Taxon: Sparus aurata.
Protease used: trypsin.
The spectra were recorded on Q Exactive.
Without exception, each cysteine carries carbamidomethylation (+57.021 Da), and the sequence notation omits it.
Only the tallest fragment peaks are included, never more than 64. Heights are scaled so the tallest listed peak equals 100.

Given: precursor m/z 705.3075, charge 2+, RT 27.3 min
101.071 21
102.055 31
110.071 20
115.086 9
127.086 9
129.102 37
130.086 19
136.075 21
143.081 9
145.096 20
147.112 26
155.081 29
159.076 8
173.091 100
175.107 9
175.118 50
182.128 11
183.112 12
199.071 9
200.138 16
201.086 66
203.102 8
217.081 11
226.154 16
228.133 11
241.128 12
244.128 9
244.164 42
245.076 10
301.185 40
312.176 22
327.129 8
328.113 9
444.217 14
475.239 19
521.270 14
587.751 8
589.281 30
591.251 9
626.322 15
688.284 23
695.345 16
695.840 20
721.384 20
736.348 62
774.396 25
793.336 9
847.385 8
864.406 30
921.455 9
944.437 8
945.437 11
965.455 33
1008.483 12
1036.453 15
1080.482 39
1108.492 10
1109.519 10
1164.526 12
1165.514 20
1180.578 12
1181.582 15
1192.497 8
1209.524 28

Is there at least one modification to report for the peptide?
No, there is none to report.

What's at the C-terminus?
It is arginine (R).

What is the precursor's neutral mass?
With 1.00728 as the proton mass, (m/z − 1.00728) × 2 = 1408.600 Da.

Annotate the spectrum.
175.118 [y1 +R]; 312.176 [y2 +H]; 475.239 [y3 +Y]; 589.281 [y4 +N]; 736.348 [y5 +F]; 864.406 [y6 +Q]; 965.455 [y7 +T]; 1080.482 [y8 +D]; 1209.524 [y9 +E]; 201.086 [b2 +AE]; 847.385 [y6-NH3]; 1192.497 [y9-NH3]; 173.091 [a2]; 199.071 [internal DT-H2O]; 217.081 [internal DT]; 245.076 [internal ED]; 101.071 [immonium Q]; 102.055 [immonium E]; 110.071 [immonium H]; 136.075 [immonium Y]

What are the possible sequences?
AEEDTQFNYHR (0.99)